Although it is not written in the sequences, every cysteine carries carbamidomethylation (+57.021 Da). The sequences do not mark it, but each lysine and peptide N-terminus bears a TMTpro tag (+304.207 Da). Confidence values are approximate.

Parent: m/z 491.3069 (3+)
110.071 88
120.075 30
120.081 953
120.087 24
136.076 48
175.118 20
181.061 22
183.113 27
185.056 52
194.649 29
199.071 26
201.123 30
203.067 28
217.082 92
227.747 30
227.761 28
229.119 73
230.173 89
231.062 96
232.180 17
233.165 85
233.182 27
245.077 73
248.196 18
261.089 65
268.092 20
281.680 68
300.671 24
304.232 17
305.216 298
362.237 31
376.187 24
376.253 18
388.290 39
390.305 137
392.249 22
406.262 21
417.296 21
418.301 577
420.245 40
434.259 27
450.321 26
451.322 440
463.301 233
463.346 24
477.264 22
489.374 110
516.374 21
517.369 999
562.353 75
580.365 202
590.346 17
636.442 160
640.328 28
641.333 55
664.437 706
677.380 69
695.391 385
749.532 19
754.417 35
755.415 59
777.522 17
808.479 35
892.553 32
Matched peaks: 451.322 y1 +K, 580.365 y2 +E, 695.391 y3 +D, 808.479 y4 +I, 418.301 b1 +L, 517.369 b2 +V, 664.437 b3 +F, 777.522 b4 +I, 892.553 b5 +D, 562.353 y2-H2O, 281.680 y2-H2O++, 677.380 y3-H2O, 390.305 a1, 489.374 a2, 636.442 a3, 749.532 a4, 201.123 ID-CO internal, 217.082 DE-CO internal, 229.119 ID internal, 245.077 DE internal, 376.187 FID internal, 120.081 imm. F, 305.216 whole tag
Possible peptides: {"LVFIDEK": "99%"}
Mods: only the fixed ones
Molecular formula: C57[13C]14H116N10[15N]4O18
Theoretical neutral mass: 1470.8943 Da
Precursor mass error: +3.1 ppm
Matched intensity: 77%
Bonds covered: 6 of 6
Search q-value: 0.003
From protein: WD repeat-containing protein 19 (WDR19, Q8NEZ3)
Precursor neutral mass: 1470.899 Da
Order not fixed by the main ion series: none

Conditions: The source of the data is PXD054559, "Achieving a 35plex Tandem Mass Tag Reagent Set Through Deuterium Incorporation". Species: Homo sapiens. Conditions of this sample: material: cells. Enzyme: trypsin. Fragment ions were generated by HCD.